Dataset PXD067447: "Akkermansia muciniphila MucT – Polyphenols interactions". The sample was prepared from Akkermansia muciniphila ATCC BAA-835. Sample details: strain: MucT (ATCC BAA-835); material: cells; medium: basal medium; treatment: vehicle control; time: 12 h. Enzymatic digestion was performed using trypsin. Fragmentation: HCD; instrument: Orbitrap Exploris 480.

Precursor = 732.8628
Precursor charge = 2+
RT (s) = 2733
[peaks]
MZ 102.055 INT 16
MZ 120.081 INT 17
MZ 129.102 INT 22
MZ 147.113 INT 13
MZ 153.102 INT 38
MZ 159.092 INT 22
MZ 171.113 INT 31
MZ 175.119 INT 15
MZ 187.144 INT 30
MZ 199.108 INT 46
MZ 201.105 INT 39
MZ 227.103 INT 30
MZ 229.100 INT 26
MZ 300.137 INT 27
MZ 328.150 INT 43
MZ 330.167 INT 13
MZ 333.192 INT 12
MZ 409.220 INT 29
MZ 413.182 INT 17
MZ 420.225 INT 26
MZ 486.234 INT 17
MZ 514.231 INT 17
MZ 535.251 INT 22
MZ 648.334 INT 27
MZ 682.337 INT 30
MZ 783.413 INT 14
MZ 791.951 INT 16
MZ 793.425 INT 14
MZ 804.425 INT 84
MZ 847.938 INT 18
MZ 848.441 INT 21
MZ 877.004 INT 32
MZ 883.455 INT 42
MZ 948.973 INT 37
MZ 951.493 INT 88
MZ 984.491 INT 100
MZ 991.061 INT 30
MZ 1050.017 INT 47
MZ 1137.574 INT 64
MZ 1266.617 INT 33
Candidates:
  TPEWFGVIDSWK - 99%
Mods: none | Molecular formula: C71H97N15O19 | Error: +1.7 ppm | Bond coverage: 10 of 11 | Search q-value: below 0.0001 | Source protein: Acetolactate synthase (Amuc_1650, B2UM25) | Location: 360-371 | Precursor neutral mass: 1463.711 Da | Residues the ladder does not order: G6-V7
Matched peaks: immonium E = 102.055, immonium F = 120.081, y1-H2O = 129.102, y1 = 147.113, immonium W = 159.092, a2 = 171.113, b2 = 199.108, PE internal = 227.103, b3 = 328.150, y2 = 333.192, PEW internal = 413.182, y3 = 420.225, a4 = 486.234, b4 = 514.231, y4 = 535.251, y5 = 648.334, y11^2 = 682.337, y7 = 804.425, y8 = 951.493, y9 = 1137.574, y10 = 1266.617